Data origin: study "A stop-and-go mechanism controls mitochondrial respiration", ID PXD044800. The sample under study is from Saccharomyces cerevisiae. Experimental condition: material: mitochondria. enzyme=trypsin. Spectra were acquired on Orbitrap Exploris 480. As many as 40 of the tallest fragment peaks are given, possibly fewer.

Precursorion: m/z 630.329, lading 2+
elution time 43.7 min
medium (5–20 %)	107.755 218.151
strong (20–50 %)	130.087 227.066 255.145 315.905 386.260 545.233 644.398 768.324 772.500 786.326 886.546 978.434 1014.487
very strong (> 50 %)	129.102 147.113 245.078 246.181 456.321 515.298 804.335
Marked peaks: 129.102 = y1-H2O, 130.087 = y1-NH3, 147.113 = y1, 227.066 = b2-H2O, 245.078 = b2, 246.181 = y2, 456.321 = y4, 644.398 = y6, 772.500 = y7, 786.326 = b7-H2O, 804.335 = b7, 886.546 = y8, 1014.487 = b9
Best candidate: [Acetyl]-SDENKSTPIVK, 0.99
Molecular formula: C53H90N14O21
Explained intensity: 70%
Bonds covered: 7 of 10
Observed mass: 1258.643 Da
Residues the ladder does not order: S1-D2, S6-T7, P8-I9